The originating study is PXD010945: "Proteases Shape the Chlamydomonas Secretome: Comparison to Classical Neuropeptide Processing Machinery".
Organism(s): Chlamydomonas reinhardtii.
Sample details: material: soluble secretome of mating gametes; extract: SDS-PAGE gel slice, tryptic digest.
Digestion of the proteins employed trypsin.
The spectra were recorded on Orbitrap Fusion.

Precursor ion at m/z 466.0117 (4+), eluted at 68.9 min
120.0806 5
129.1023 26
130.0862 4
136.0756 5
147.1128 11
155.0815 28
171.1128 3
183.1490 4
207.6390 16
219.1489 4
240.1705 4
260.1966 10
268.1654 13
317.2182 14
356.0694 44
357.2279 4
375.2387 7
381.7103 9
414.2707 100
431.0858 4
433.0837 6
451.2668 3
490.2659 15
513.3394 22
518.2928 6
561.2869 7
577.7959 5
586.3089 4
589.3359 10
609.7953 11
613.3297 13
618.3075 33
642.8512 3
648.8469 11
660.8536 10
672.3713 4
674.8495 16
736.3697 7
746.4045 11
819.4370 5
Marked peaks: 414.27 [y4]; 618.31 [b10^2]; 155.08 [int PG]; 129.10 [y1-H2O]; 513.34 [y5]; 674.85 [b11^2]; 207.64 [y4^2]; 490.27 [b4]; 317.22 [y3]; 268.17 [int PGI]; 147.11 [y1]; 609.80 [b10-NH3^2]; 589.34 [b5]; 260.20 [y2]; 736.37 [b6]; 375.24 [b3]; 561.29 [b9^2]; 120.08 [imm(F)]; 130.09 [y1-NH3]; 357.23 [b3-H2O]; 672.37 [b6-CH4SO]; 171.11 [int GI]
Peptide candidates: {"KFVDVM[Oxidation]KEQNIVPGIK": "firm"}
Modifications: oxidation on M6 | Chemical formula: C84H141N21O24S | Calculated monoisotopic mass: 1860.0179 Da | Error: -0.1 ppm | Intensity explained: 71% | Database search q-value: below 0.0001 | Protein: Fructose-bisphosphate aldolase 1, chloroplastic (ALDCHL, Q42690) | Organism: Chlamydomonas reinhardtii | Observed mass: 1860.018 Da